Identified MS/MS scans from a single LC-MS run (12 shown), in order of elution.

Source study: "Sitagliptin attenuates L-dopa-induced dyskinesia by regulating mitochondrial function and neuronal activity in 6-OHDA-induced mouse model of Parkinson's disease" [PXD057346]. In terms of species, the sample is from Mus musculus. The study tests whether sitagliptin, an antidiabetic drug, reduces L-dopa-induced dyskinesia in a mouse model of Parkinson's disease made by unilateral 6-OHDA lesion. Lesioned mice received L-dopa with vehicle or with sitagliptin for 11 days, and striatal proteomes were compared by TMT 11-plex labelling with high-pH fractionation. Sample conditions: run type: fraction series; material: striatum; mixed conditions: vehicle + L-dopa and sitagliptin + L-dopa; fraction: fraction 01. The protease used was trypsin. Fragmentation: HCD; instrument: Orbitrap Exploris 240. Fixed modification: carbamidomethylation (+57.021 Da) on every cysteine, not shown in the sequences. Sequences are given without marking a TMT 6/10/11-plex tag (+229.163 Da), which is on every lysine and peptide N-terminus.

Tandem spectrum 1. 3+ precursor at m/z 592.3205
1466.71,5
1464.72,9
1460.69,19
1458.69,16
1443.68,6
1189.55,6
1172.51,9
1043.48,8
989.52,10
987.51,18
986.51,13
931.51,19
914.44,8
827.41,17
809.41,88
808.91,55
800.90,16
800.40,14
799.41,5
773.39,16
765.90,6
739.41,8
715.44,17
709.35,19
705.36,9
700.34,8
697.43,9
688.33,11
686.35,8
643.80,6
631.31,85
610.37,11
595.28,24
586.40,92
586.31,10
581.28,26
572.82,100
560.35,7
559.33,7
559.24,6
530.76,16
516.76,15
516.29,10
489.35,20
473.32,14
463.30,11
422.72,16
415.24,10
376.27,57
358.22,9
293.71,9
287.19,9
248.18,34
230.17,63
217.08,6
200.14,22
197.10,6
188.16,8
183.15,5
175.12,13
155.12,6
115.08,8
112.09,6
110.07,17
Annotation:
376.27  y1 +K
489.35  y2 +L
586.40  y3 +P
293.71  y3^2
715.44  y4 +E
931.51  y6 +SE
572.82  y8^2 +GR
287.19  b1 +G
358.22  b2 +A
415.24  b3 +G
516.29  b4 +T
631.31  b5 +D
688.33  b6 +G
422.72  b7^2 +R
530.76  b9^2 +SE
1189.55  b10 +E
595.28  b10^2
643.80  b11^2 +P
700.34  b12^2 +L
697.43  y4-H2O
827.41  b7-NH3
914.44  b8-NH3
1043.48  b9-NH3
1172.51  b10-NH3
586.31  prec-H2O^3
217.08  internal TD
112.09  immonium R-NH3
230.17  tag ion
Peptide call: GAGTDGRSEEPLK
Posterior probability: 99%
Modified residues: only the fixed ones | Monoisotopic mass: 1773.9627 Da

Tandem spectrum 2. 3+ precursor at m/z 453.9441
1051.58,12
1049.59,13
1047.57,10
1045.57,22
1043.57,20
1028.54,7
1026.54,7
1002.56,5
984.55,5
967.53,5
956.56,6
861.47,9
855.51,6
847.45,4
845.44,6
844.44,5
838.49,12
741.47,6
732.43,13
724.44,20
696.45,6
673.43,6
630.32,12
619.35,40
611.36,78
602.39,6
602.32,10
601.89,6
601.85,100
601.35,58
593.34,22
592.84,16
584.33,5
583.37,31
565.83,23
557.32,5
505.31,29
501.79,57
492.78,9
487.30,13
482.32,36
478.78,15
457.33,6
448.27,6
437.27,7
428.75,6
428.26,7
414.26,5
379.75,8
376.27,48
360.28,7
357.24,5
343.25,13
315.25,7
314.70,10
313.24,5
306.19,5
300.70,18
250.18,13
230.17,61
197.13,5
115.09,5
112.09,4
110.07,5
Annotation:
376.27  y1 +K
505.31  y2 +E
619.35  y3 +N
732.43  y4 +L
861.47  y5 +E
343.25  b1 +L
250.18  b2^2 +R
314.70  b3^2 +E
741.47  b4 +L
855.51  b5 +N
428.26  b5^2
984.55  b6 +E
492.78  b6^2
487.30  y2-H2O
602.32  y3-NH3
482.32  b2-NH3
611.36  b3-NH3
306.19  b3-NH3^2
724.44  b4-NH3
838.49  b5-NH3
967.53  b6-NH3
315.25  a1
956.56  a6
448.27  prec-NH3^3
112.09  immonium R-NH3
230.17  tag ion
Peptide call: LRELNEK
Posterior probability: 99%
Modified residues: only the fixed ones | Monoisotopic mass: 1358.8287 Da

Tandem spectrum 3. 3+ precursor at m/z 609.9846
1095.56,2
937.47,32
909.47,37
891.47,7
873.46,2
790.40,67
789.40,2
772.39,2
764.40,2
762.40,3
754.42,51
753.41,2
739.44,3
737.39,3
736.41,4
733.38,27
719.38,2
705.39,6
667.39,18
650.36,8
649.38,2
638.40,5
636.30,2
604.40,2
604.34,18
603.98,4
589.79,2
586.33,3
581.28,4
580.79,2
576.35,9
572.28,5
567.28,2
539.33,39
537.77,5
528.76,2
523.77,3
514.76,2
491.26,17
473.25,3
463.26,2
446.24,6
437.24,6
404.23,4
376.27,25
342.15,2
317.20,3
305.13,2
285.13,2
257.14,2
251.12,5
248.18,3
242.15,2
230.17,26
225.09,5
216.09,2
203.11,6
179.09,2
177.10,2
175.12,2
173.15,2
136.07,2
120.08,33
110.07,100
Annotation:
376.27  y1 +K
539.33  y2 +Y
667.39  y3 +Q
754.42  y4 +S
891.47  y5 +H
446.24  y5^2
1095.56  y7 +GF
317.20  b1 +S
404.23  b2 +S
491.26  b3 +S
604.34  b4 +L
733.38  b5 +E
790.40  b6 +G
937.47  b7 +F
537.77  b8^2 +H
581.28  b9^2 +S
649.38  y3-H2O
650.36  y3-NH3
736.41  y4-H2O
737.39  y4-NH3
873.46  y5-H2O
437.24  y5-H2O^2
473.25  b3-H2O
586.33  b4-H2O
772.39  b6-H2O
528.76  b8-H2O^2
572.28  b9-H2O^2
636.30  b10-H2O^2
463.26  a3
576.35  a4
705.39  a5
762.40  a6
909.47  a7
603.98  prec-H2O^3
216.09  internal SQ
225.09  internal HS
257.14  internal FH-CO
285.13  internal FH
342.15  internal GFH
110.07  immonium H
120.08  immonium F
136.07  immonium Y
230.17  tag ion
Peptide call: SSSLEGFHSQYK
Posterior probability: 99%
Modified residues: only the fixed ones | Monoisotopic mass: 1826.9569 Da

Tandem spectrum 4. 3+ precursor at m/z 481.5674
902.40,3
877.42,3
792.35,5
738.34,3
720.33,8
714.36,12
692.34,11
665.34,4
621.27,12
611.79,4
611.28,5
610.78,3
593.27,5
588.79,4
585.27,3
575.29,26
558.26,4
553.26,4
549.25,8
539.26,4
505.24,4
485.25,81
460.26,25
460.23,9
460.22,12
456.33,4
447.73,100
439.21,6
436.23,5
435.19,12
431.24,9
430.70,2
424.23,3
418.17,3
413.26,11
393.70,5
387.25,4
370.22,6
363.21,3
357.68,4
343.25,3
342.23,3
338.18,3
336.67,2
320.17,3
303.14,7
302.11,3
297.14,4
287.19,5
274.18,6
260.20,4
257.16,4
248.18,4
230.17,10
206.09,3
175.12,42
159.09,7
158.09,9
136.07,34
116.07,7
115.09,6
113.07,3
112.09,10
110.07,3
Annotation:
175.12  y1 +R
274.18  y2 +V
460.26  y3 +W
575.29  y4 +D
447.73  y6^2 +YR
505.24  y7^2 +D
287.19  b1 +G
549.25  b3 +M[Oxidation]D
158.09  y1-NH3
257.16  y2-NH3
558.26  y4-NH3
714.36  y5-NH3
357.68  y5-NH3^2
877.42  y6-NH3
439.21  y6-NH3^2
370.22  b2-CH4SO
485.25  b3-CH4SO
460.23  prec-CH4SO^3
302.11  internal DW
320.17  internal YR
435.19  internal DYR
621.27  internal YRDW
112.09  immonium R-NH3
136.07  immonium Y
159.09  immonium W
230.17  tag ion
Peptide call: GM[Oxidation]DYRDWVR
Posterior probability: 99%
Modified residues: oxidation on M2 | Monoisotopic mass: 1441.6975 Da

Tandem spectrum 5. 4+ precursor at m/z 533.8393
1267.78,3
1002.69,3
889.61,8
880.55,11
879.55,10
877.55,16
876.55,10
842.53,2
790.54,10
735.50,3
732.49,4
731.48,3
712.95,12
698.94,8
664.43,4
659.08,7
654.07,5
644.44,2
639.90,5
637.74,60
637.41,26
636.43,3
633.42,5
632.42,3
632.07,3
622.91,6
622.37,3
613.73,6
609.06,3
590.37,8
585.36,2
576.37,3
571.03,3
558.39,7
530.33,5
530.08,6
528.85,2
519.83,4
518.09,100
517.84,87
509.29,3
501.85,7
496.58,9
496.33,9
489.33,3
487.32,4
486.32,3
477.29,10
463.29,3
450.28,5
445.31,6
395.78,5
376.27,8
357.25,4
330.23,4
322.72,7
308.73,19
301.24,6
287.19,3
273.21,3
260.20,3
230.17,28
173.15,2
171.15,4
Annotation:
376.27  y1 +K
790.54  y3 +GK
395.78  y3^2
889.61  y4 +V
445.31  y4^2
1002.69  y5 +I
501.85  y5^2
558.39  y6^2 +L
622.91  y7^2 +E
287.19  b1 +G
644.44  b2 +K
322.72  b2^2
509.29  b5^2 +PM[Oxidation]E
622.37  b7^2 +LI
517.84  prec-CH4SO^4
230.17  tag ion
518.09  prec-CH4SO^4 isotope
Peptide call: GKPM[Oxidation]ELIVGKK
Posterior probability: 90%
Modified residues: oxidation on M4 | Monoisotopic mass: 2131.3574 Da

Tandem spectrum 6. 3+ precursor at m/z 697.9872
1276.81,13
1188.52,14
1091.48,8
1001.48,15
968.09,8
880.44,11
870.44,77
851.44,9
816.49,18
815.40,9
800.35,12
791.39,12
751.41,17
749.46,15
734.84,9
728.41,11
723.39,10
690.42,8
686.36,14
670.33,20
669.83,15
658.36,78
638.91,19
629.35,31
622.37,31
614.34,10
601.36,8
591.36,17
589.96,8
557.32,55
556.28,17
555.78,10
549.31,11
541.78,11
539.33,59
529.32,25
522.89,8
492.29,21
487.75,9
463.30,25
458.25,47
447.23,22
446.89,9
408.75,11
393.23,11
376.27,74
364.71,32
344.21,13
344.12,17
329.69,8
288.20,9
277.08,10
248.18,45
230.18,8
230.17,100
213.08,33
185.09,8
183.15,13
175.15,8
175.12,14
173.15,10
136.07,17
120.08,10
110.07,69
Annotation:
376.27  y1 +K
539.33  y2 +Y
686.36  y3 +M[Oxidation]
815.40  y4 +E
1091.48  y6 +M[Oxidation]E
344.21  b1 +N
458.25  b2 +N
557.32  b3 +V
658.36  b4 +T
870.44  b6 +PD
1001.48  b7 +M
622.37  y3-CH4SO
751.41  y4-CH4SO
880.44  y5-CH4SO
529.32  a3
344.12  internal PDM
136.07  immonium Y
230.17  tag ion
Peptide call: NNVTPDMM[Oxidation]EEM[Oxidation]YK
Posterior probability: 99%
Modified residues: oxidation on M8 and oxidation on M11 | Monoisotopic mass: 2090.9728 Da

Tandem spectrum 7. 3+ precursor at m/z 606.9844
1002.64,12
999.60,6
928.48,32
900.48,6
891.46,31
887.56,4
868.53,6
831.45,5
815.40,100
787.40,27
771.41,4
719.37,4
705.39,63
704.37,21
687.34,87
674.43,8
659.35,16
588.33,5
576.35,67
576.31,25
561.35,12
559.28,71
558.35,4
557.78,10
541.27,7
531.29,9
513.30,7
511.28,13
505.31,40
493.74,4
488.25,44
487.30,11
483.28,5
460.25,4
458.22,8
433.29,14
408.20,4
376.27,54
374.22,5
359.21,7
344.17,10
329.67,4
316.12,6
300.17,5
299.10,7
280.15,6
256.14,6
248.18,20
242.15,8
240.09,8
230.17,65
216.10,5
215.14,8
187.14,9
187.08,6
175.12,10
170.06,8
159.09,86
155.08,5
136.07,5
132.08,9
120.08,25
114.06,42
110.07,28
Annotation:
376.27  y1 +K
505.31  y2 +E
576.35  y3 +A
705.39  y4 +E
891.46  y5 +W
359.21  b1 +E
488.25  b2 +E
559.28  b3 +A
687.34  b4 +Q
815.40  b5 +Q
928.48  b6 +L
487.30  y2-H2O
541.27  b3-H2O
460.25  a2
531.29  a3
659.35  a4
787.40  a5
900.48  a6
242.15  internal QL
300.17  internal LW
316.12  internal WE
159.09  immonium W
230.17  tag ion
Peptide call: EEAQQLWEAEK
Posterior probability: 99%
Modified residues: only the fixed ones | Monoisotopic mass: 1817.9565 Da

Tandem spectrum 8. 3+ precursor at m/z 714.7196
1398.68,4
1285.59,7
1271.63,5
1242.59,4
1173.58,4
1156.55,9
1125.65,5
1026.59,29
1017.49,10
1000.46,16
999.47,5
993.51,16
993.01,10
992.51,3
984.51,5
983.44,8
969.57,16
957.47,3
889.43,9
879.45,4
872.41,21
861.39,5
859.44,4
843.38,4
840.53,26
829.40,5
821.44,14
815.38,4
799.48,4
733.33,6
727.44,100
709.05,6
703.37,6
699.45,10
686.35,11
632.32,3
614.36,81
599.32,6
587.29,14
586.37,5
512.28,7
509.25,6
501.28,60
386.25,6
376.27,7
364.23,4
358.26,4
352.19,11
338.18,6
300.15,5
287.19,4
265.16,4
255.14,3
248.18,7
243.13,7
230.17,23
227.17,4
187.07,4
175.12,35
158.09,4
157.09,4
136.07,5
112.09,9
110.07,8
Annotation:
175.12  y1 +R
265.16  y4^2 +PTR
703.37  y6 +SS
352.19  y6^2
889.43  y8 +GE
1017.49  y9 +Q
509.25  y9^2
1173.58  y11 +GV
587.29  y11^2
821.44  y15^2
287.19  b1 +G
386.25  b2 +V
501.28  b3 +D
614.36  b4 +L
727.44  b5 +L
840.53  b6 +L
969.57  b7 +E
1026.59  b8 +G
1125.65  b9 +V
984.51  b17^2
158.09  y1-NH3
512.28  y4-NH3
599.32  y5-NH3
686.35  y6-NH3
815.38  y7-NH3
872.41  y8-NH3
999.47  y9-H2O
1000.46  y9-NH3
1156.55  y11-NH3
1285.59  y12-NH3
1398.68  y13-NH3
358.26  a2
586.37  a4
699.45  a5
709.05  prec-NH3^3
157.09  internal GV
187.07  internal EG
227.17  internal LL
243.13  internal LE
300.15  internal LEG
112.09  immonium R-NH3
230.17  tag ion
Peptide call: GVDLLLEGVQGESSPTRR
Posterior probability: 99%
Modified residues: only the fixed ones | Monoisotopic mass: 2141.1643 Da

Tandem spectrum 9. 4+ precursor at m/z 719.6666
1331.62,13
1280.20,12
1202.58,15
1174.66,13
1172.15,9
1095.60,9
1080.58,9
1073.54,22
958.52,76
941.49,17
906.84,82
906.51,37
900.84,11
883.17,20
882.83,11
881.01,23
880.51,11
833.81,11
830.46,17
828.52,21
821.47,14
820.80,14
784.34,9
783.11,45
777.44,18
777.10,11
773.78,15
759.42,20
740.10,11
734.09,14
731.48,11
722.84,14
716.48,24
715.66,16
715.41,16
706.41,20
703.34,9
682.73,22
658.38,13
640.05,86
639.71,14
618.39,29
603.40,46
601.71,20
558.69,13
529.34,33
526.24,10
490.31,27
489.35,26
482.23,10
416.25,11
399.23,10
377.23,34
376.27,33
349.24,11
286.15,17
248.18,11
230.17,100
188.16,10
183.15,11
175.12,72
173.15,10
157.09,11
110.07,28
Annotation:
175.12  y1 +R
416.25  y3 +LQ
529.34  y4 +I
658.38  y5 +E
759.42  y6 +T
830.46  y7 +A
958.52  y8 +Q
1073.54  y9 +D
1202.58  y10 +E
1331.62  y11 +E
1080.58  y14^2 +NKK
833.81  y17^3 +LLI
377.23  b1 +F
490.31  b2 +L
603.40  b3 +L
716.48  b4 +I
558.69  b8^3
601.71  b9^3 +E
640.05  b10^3 +D
682.73  b11^3 +Q
706.41  b12^3 +A
740.10  b13^3 +T
783.11  b14^3 +E
820.80  b15^3 +I
286.15  y2-NH3
399.23  y3-NH3
941.49  y8-NH3
828.52  b8-H2O^2
349.24  a1
715.41  prec-NH3^4
230.17  tag ion
715.66  prec-NH3^4 isotope
Peptide call: FLLINKKEEDQATEILQR
Posterior probability: 99%
Modified residues: only the fixed ones | Monoisotopic mass: 2874.6787 Da

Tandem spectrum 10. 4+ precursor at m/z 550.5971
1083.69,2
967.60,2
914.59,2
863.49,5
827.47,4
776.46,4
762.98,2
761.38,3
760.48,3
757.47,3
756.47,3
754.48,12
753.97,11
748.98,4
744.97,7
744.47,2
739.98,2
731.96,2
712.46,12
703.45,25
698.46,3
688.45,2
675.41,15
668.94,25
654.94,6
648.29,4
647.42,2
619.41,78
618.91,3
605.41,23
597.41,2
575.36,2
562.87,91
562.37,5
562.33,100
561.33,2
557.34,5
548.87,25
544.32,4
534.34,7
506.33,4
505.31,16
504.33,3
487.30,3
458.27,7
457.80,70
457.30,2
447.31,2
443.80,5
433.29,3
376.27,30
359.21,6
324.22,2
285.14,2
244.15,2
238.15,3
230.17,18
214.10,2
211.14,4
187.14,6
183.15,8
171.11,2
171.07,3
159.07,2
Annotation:
376.27  y1 +K
505.31  y2 +E
562.33  y3 +G
675.41  y4 +L
776.46  y5 +T
863.49  y6 +S
359.21  b1 +E
458.27  b2 +V
557.34  b3 +V
914.59  b4 +K
457.80  b4^2
506.33  b5^2 +P
562.87  b6^2 +L
619.41  b7^2 +L
668.94  b8^2 +V
712.46  b9^2 +S
762.98  b10^2 +T
487.30  y2-H2O
244.15  y2-H2O^2
544.32  y3-H2O
703.45  b9-H2O^2
753.97  b10-H2O^2
171.11  internal LG
183.15  internal PL-CO
211.14  internal PL
324.22  internal PLL
230.17  tag ion
754.48  b10-H2O^2 isotope
Peptide call: EVVKPLLVSTLGEK
Posterior probability: 99%
Modified residues: only the fixed ones | Monoisotopic mass: 2198.3858 Da

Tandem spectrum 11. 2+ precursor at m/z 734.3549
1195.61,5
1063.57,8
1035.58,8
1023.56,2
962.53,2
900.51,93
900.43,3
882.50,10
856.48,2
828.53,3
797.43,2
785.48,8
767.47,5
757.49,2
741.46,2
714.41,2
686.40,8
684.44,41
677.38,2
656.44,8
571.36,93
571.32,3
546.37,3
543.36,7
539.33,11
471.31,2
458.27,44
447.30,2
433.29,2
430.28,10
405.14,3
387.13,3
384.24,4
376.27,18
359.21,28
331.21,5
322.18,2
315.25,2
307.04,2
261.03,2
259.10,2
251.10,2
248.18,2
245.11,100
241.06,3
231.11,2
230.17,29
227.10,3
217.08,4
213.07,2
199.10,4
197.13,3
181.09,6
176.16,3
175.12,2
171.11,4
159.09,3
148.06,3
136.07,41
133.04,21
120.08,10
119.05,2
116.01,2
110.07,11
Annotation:
148.06  y1 +E
245.11  y2 +P
405.14  y3 +C
359.21  b1 +E
458.27  b2 +V
571.36  b3 +L
684.44  b4 +I
785.48  b5 +T
900.51  b6 +D
1063.57  b7 +Y
227.10  y2-H2O
387.13  y3-H2O
767.47  b5-H2O
882.50  b6-H2O
331.21  a1
430.28  a2
543.36  a3
656.44  a4
757.49  a5
1035.58  a7
217.08  internal TD
133.04  immonium C(cam)
136.07  immonium Y
230.17  tag ion
Peptide call: EVLITDYCPE
Posterior probability: 99%
Modified residues: only the fixed ones | Monoisotopic mass: 1466.7166 Da

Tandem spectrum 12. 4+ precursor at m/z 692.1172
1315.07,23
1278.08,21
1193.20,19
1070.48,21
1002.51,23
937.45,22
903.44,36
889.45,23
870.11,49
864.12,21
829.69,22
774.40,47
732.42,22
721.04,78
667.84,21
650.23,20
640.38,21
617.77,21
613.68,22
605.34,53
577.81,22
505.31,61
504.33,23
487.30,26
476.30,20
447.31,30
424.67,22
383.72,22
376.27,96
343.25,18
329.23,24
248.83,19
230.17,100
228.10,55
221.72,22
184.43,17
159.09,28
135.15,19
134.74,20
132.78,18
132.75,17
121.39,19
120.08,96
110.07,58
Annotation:
376.27  y1 +K
505.31  y2 +E
889.45  y12^2
721.04  y15^3 +IRN
329.23  b1 +V
476.30  b2 +F
605.34  b3 +E
774.40  b11^2
903.44  b13^2 +EE
487.30  y2-H2O
120.08  immonium F
159.09  immonium W
230.17  tag ion
Peptide call: VFEIRNTEDLTEEWLREK
Posterior probability: 90%
Modified residues: only the fixed ones | Monoisotopic mass: 2764.4801 Da